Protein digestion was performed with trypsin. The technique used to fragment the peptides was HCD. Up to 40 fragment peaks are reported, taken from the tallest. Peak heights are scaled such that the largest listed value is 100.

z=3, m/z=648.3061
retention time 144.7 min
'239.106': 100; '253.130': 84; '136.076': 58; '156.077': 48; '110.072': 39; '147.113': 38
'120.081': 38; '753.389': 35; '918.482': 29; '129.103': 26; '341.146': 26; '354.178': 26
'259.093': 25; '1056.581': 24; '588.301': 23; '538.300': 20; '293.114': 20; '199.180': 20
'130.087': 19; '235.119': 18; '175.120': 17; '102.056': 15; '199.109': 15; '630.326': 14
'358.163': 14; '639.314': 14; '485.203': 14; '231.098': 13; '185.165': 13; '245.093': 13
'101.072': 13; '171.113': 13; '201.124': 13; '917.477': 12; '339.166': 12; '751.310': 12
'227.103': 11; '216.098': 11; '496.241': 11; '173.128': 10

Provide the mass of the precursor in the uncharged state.
The value is 1941.896 Da, the product of (m/z − 1.00728) and 3.

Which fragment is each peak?
156.077 = y1 +H, 253.130 = y2 +P, 354.178 = y3 +T, 538.300 = y5 +AI, 753.389 = y7 +SQ, 259.093 = b2 +EE, 358.163 = b3 +V, 751.310 = b6 +YET, 235.119 = y2-18, 102.056 = a1, 231.098 = a2, 341.146 = internal PEN, 101.072 = imm(Q), 110.072 = imm(H), 136.076 = imm(Y)

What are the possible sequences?
EEVYETPENVSQAITPH (0.99)

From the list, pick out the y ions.
y1, y2, y3, y5 and y7.

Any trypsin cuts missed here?
None.